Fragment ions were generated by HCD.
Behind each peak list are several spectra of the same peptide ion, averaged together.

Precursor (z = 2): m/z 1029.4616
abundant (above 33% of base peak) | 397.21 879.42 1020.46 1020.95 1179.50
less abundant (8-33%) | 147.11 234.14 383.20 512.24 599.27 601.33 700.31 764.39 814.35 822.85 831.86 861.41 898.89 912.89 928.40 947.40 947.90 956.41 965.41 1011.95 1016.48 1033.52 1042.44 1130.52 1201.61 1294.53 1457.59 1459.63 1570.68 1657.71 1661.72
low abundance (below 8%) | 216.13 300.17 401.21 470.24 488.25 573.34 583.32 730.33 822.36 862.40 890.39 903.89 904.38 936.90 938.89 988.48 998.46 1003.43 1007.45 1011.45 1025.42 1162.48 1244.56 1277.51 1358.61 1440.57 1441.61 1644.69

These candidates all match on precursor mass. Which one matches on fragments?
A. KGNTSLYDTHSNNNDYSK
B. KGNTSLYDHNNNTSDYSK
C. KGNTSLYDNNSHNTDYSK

B - KGNTSLYDHNNNTSDYSK. Matched b and y fragment ions: 20 for A, 30 for B and 20 for C.

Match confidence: 0.99
Matched peaks:
147.11  y1
234.14  y2
397.21  y3
512.24  y4
599.27  y5
700.31  y6
814.35  y7
928.40  y8
1042.44  y9
1179.50  y10
1294.53  y11
1457.59  y12
1570.68  y13
1657.71  y14
936.90  y16 2+
965.41  y17 2+
300.17  b3
401.21  b4
488.25  b5
601.33  b6
764.39  b7
879.42  b8
1016.48  b9
1130.52  b10
1244.56  b11
1358.61  b12
730.33  b13 2+
1661.72  b15
912.89  b16 2+
956.41  b17 2+
216.13  y2-H2O
1025.42  y9-NH3
1162.48  y10-NH3
1277.51  y11-NH3
1440.57  y12-NH3
383.20  b4-H2O
470.24  b5-H2O
583.32  b6-H2O
861.41  b8-H2O
862.40  b8-NH3
1644.69  b15-NH3
822.36  b15-H2O 2+
822.85  b15-NH3 2+
903.89  b16-H2O 2+
904.38  b16-NH3 2+
947.40  b17-H2O 2+
947.90  b17-NH3 2+
573.34  a6
988.48  a9
1020.46  precursor-H2O 2+
1020.95  precursor-NH3 2+